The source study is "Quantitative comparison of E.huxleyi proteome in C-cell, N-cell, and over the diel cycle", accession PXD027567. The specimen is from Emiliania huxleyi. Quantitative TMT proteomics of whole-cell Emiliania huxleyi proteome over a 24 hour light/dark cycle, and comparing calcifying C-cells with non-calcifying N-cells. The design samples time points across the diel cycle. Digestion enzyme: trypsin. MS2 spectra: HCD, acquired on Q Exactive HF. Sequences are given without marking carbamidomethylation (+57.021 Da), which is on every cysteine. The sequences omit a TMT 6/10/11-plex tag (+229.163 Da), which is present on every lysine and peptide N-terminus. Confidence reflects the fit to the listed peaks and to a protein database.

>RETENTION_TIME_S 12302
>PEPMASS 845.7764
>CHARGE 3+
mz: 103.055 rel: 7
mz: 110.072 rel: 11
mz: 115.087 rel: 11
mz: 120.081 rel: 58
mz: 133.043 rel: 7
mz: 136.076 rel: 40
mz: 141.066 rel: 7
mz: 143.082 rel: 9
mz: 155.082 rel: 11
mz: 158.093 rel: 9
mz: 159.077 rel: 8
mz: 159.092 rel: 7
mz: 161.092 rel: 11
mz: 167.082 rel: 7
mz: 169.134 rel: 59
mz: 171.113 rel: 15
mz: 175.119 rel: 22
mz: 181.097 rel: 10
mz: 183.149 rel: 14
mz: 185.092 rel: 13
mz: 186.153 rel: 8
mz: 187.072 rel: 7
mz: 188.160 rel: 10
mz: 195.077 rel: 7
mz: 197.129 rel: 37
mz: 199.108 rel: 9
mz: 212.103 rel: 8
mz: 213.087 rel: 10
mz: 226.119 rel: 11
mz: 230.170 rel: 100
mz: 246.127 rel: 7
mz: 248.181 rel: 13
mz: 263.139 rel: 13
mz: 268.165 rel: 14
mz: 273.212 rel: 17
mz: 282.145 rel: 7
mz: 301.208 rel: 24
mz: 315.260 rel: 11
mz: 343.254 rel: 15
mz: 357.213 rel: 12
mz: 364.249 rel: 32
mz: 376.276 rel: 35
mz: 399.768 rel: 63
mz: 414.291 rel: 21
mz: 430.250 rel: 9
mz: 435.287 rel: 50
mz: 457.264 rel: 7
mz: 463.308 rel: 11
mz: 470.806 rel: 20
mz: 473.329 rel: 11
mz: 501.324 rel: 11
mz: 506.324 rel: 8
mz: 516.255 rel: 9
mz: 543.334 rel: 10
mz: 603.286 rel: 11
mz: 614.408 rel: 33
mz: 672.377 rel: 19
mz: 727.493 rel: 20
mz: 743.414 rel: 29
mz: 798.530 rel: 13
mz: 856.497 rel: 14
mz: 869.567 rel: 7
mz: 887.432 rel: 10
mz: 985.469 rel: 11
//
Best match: LSALLAAAAADGSATAGAGVSGGGM[Oxidation]SR 90%
Mods: oxidation on M25; Chemical formula: C101[13C]4H180N31[15N]O38S; Theoretical neutral mass: 2534.2962 Da; Bonds covered: 7 of 26; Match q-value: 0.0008; Taxon: Emiliania huxleyi
Peak annotations:
* 158.093 = y1-17
* 175.119 = y1
* 230.170 = intact tag
* 315.260 = a1
* 343.254 = b1
* 473.329 = a3
* 501.324 = b3
* 516.255 = y6-64
* 603.286 = y7-64
* 614.408 = b4
* 727.493 = b5
* 798.530 = b6
* 869.567 = b7
* 887.432 = y11-64